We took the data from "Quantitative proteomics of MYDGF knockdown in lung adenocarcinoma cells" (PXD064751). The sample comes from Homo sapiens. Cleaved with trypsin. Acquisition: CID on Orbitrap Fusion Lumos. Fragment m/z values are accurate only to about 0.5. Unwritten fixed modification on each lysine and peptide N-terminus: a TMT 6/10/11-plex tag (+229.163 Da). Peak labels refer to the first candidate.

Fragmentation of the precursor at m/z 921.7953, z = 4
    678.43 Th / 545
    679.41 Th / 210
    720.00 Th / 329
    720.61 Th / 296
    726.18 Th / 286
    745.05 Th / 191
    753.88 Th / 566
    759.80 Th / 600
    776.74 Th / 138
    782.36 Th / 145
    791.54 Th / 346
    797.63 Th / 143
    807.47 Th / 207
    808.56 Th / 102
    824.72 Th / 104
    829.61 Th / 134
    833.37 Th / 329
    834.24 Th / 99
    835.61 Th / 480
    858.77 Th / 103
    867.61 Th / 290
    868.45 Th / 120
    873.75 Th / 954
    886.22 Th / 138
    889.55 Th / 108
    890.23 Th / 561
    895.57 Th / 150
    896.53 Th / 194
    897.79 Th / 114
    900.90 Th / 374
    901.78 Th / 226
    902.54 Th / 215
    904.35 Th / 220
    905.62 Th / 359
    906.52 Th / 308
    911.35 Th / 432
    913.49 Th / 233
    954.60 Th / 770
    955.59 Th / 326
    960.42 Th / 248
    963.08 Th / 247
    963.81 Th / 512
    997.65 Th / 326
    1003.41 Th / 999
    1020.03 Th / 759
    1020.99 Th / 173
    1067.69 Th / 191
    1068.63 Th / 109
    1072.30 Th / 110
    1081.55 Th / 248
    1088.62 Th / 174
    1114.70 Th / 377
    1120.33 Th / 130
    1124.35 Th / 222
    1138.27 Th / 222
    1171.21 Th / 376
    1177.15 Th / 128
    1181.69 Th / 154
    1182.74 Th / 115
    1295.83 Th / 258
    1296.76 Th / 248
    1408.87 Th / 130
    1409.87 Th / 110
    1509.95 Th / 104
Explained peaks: y6 (678.43); y7 +E (807.47); y8 +F (954.60); y9 +I (1067.69); y10 +N (1181.69); y11 +N (1295.83); y12 +L (1408.87); y13 +T (1509.95); b6 (858.77); b11^2+ (720.00); b12^2+ +L (776.74); b13^2+ +I (833.37); b14^2+ +I (889.55); b15^2+ +F (963.08); b16^2+ +L (1020.03); b17^2+ +H (1088.62); b18^3+ +T (759.80); b20^3+ +LN (835.61); y6 M+1 (679.41); y7 M+1 (808.56); y8 M+1 (955.59); y9 M+1 (1068.63); y10 M+1 (1182.74); y11 M+1 (1296.76); y12 M+1 (1409.87)
Sequence: LLFGPTVRLPDLIIFLHTLNNIFEPHVAVR
Estimated probability: 99%
Not ruled out: none
PTMs: only the fixed ones
Molecular formula: C173[13C]4H280N43[15N]O41
Monoisotopic mass: 3683.1282 Da
Mass error: +6.5 ppm
Intensity explained: 38%
Cleavages seen: 15 of 29
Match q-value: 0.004
Protein's organism: Homo sapiens
Stretches of unproven order: L1-T6, V7-D11, P25-R30